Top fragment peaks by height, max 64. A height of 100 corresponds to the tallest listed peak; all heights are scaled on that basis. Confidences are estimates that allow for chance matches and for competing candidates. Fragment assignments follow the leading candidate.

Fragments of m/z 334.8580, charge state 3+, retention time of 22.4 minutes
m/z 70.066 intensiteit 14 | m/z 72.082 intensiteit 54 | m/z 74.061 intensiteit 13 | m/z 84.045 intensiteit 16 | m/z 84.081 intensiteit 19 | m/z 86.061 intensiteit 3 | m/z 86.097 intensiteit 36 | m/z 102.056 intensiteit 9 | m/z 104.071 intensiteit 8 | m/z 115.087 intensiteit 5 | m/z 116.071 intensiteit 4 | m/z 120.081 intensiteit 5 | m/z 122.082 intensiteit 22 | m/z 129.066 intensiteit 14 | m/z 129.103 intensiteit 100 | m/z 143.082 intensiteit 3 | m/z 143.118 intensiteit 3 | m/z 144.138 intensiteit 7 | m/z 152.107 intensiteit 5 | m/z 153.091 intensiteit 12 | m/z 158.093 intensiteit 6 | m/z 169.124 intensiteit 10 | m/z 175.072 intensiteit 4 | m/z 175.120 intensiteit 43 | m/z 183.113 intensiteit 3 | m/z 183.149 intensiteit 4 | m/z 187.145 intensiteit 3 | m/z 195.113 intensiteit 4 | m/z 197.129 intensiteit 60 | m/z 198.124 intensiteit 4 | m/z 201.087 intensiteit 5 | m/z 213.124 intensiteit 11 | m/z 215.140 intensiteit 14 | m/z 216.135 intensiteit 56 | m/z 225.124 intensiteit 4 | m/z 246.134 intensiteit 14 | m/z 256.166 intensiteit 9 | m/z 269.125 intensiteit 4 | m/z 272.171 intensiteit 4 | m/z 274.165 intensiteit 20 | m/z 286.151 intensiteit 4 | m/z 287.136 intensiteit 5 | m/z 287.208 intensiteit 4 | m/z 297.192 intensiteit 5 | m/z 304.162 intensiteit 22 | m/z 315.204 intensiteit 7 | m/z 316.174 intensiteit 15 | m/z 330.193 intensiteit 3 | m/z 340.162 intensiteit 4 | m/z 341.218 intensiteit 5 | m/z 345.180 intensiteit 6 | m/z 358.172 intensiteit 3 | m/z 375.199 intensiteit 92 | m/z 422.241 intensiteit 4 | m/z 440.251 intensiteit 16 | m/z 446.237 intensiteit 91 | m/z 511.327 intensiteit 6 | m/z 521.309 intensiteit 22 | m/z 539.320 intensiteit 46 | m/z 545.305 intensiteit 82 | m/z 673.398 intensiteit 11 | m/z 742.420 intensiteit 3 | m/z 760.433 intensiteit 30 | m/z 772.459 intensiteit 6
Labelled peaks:
175.12 → y1 +R
304.16 → y2 +E
375.20 → y3 +A
446.24 → y4 +A
545.31 → y5 +V
673.40 → y6 +K
760.43 → y7 +S
158.09 → y1-NH3
286.15 → y2-H2O
287.14 → y2-NH3
358.17 → y3-NH3
742.42 → y7-H2O
225.12 → b2-H2O
440.25 → b4-H2O
539.32 → b5-H2O
102.06 → a1
215.14 → a2
115.09 → internal AA-CO
143.08 → internal AA
198.12 → internal SK-H2O
201.09 → internal AE
216.14 → internal SK
297.19 → internal SKV-H2O
315.20 → internal SKV
72.08 → imm V
84.05 → imm E-H2O
84.08 → imm K-NH3
86.10 → imm L/I
Interpretation: EISKVAAER
Estimated probability: 99%
Lower-ranked matches: none
Chemical formula: C42H75N13O15; Calculated monoisotopic mass: 1001.5506 Da; Error: +1.6 ppm; Explained intensity: 61%; Cleavages seen: 7 of 8; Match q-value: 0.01; Protein: E3 ubiquitin-protein ligase RNF168 (RNF168, Q8IYW5); Location: 123-131; Organism: Homo sapiens; Order not shown by the fragments: E1-I2

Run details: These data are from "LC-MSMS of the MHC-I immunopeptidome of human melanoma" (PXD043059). Source organism: Homo sapiens. Conditions of this sample: extract: MHC class I immunoprecipitated peptides. No protease step here; the peptides were measured undigested. Measurements were performed with orbitrap as the instrument.